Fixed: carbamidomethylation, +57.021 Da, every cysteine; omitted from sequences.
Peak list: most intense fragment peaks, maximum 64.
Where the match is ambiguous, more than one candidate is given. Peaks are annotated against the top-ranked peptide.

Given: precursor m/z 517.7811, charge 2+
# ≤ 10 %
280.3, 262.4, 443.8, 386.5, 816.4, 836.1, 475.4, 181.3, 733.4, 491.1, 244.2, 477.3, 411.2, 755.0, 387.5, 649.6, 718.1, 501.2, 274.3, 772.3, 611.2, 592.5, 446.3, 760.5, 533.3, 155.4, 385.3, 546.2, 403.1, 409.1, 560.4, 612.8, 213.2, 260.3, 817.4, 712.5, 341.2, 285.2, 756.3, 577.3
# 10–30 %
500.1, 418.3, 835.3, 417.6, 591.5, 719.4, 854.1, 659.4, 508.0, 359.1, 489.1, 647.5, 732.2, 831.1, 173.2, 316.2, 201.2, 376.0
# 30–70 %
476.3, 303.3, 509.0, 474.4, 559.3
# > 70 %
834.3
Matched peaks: y7 772.3, b3 or y3 376.0, y4 or b4 489.1, y6 or b6 659.4, parent-H2O²⁺ 509.0
Candidate peptides:
1) M(ox)DLIGIQTK - very likely, 90%
Modifications: oxidation on M1
Calculated monoisotopic mass: 1033.5478 Da
Precursor mass error: -0.1 ppm
Explained intensity: 10%
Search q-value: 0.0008
Protein match: Protein C-mannosyl-transferase DPY19L1 (Dpy19l1, A6X919)
Residues: 195-203
Species: Mus musculus
Observed mass: 1033.548 Da

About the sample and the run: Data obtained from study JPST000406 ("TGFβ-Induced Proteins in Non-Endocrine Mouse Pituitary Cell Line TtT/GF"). The sample was taken from Mus musculus. Sample conditions: strain: TtT/GF; material: cultured cells; silac mix: vehicle (light) and TGFβ (heavy); fraction: fraction 2. Proteins were digested with trypsin. The experiment used LTQ Orbitrap as its mass spectrometer. Fragment tolerance: 0.5 m/z.